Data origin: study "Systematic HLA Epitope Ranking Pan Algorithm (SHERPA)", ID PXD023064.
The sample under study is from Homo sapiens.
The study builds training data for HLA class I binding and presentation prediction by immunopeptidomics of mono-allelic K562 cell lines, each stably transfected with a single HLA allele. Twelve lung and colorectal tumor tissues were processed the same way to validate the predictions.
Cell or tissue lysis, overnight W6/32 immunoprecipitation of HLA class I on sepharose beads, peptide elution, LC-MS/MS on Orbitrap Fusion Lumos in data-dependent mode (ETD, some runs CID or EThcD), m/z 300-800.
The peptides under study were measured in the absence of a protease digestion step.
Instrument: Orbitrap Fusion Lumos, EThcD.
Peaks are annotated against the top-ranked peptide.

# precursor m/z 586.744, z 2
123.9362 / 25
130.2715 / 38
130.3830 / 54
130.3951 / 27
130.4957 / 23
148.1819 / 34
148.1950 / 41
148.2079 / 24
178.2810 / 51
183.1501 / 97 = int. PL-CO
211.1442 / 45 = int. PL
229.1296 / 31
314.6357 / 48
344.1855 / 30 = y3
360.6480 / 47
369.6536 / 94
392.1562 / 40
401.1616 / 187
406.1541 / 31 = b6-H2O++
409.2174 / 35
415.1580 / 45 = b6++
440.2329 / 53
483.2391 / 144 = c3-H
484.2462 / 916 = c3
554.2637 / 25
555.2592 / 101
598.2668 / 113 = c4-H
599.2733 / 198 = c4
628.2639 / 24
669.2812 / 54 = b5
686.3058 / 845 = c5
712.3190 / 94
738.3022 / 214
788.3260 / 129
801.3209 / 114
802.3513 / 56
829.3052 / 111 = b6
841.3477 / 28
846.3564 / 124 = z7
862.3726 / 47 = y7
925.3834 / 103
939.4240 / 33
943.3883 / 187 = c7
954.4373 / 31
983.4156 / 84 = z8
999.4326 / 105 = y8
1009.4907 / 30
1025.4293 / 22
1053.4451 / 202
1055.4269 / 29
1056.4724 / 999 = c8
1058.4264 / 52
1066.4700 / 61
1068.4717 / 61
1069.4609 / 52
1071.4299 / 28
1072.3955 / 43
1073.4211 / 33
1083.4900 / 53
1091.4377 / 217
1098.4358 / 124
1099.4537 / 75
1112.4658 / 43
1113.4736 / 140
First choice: (+42.01)-MHRDSC(+57.02)PLD
ID confidence: 99%
Explained intensity: 58% | Cleavages seen: 8 of 8 | Precursor neutral mass: 1171.473 Da | Stretches of unproven order: none